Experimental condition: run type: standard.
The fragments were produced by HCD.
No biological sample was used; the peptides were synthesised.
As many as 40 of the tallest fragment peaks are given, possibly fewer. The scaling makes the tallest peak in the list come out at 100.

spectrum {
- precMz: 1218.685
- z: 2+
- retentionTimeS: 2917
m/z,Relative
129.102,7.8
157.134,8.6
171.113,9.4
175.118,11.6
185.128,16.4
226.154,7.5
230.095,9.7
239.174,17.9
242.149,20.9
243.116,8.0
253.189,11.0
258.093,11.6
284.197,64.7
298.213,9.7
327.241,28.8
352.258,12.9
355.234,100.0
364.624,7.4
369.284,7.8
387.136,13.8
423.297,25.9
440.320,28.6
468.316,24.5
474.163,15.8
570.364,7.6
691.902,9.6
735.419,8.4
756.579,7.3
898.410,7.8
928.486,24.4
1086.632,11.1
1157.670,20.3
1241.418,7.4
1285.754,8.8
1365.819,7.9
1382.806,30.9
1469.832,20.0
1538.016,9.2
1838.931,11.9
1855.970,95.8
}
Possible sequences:
- GLIALLPC(+57.02)ESPKAQQLSLQTLR - near certain, 99%
Mods: carbamidomethylation on C8
Molecular formula: C107H186N30O32S
Matched intensity: 76%
Bond coverage: 11 of 21
Order taken from the database: G1-L2, P7-E9, Q14-L21
Peaks accounted for:
IA-CO internal: 157.134
b2: 171.113
y1: 175.118
IA internal: 185.128
PK internal: 226.154
QL internal: 242.149
b3: 284.197
LIA internal: 298.213
a4: 327.241
b4: 355.234
a5: 440.320
b5: 468.316
PC(+57.02)ES internal: 474.163
y12++: 691.902
y13++: 735.419
y16++: 928.486
y9: 1086.632
y10: 1157.670
y11: 1285.754
y12: 1382.806
y13: 1469.832
y16-NH3: 1838.931
y16: 1855.970